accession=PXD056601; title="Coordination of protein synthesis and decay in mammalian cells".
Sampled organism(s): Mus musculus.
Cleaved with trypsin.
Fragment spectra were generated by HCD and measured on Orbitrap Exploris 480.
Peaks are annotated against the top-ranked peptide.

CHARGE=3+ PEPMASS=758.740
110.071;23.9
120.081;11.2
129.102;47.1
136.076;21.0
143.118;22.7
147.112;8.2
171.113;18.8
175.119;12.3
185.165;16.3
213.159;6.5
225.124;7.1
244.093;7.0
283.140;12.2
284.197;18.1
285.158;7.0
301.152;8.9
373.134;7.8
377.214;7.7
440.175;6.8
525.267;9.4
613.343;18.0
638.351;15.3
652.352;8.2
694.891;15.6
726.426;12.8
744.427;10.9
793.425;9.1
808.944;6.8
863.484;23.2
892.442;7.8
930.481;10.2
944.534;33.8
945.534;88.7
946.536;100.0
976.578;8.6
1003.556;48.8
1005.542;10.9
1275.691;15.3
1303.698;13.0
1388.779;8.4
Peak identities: y1 +R at 175.119, y3 +TT at 377.214, y5 +HV at 613.343, y6 +L at 726.426, y7 +H at 863.484, y11 at 1275.691, y11++ at 638.351, y12 +L at 1388.779, y12++ at 694.891, y13++ +V at 744.427, y14++ +E at 808.944, y16++ +NE at 930.481, b2 +GI at 171.113, b3 +L at 284.197, a2 at 143.118, LGN internal at 285.158, NEE internal at 373.134, Imm-H at 110.071
Best candidate: GILMNEEVLGNQIHLHVTTR (firm, 99%)
Modifications: none
Formula: C98H164N30O30S
Share of listed intensity explained: 34%
Bond coverage: 12 of 19
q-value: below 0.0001
Source protein: Translation initiation factor eIF2B subunit epsilon (Eif2b5, Q8CHW4)
Organism: Mus musculus
Precursor neutral mass: 2273.198 Da
Residues the ladder does not order: G1-I2, N5-E6, G10-I13, H16-V17